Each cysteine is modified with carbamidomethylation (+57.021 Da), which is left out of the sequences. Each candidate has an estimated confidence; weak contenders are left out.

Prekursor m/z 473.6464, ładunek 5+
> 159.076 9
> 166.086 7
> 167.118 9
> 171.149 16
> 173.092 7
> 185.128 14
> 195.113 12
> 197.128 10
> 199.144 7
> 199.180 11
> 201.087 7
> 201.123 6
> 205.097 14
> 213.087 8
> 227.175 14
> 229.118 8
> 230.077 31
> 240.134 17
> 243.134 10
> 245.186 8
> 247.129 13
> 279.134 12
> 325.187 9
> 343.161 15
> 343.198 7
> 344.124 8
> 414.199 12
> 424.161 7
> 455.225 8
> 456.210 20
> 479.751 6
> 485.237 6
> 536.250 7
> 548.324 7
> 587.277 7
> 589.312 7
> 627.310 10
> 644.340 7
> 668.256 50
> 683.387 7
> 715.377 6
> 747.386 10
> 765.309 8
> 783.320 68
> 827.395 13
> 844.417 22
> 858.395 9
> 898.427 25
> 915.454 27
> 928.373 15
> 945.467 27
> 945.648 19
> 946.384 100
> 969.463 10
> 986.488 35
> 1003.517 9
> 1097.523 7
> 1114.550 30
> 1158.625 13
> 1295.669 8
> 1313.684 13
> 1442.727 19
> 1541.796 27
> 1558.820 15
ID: KTREEAEAAQKAEVKFGETEL, probable
Elemental formula: C101H166N28O37
Explained intensity: 31%
Backbone bonds with an ion: 9 of 20
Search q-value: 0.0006
Species: Caenorhabditis elegans
Marked peaks:
ion	m/z
y2-H2O	243.134
internal AEAA	343.161
b7-NH3++	414.199
b9-NH3++	485.237
b5-NH3	627.310
b5	644.340
b6	715.377
b7-NH3	827.395
b7	844.417
b8-NH3	898.427
b8	915.454
b9-NH3	969.463
b9	986.488
b10-NH3	1097.523
b10	1114.550
b12-H2O	1295.669
b12	1313.684
b13	1442.727
b14	1541.796

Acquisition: The sample was sourced from Caenorhabditis elegans. Sample conditions: strain: syp-4::ha(ie29); gfp::cosa-1(meIs8); genotype: HA-tagged SYP-4, GFP-tagged COSA-1; material: meiotic nuclei from germline; time: young adult (48 hours after L1); medium: peptone-enriched nematode growth medium with E. coli OP50; treatment: bait: anti-HA antibody (SYP-4::HA); extract: anti-HA immunoprecipitation, in-gel digestion. The digest was prepared with chymotrypsin.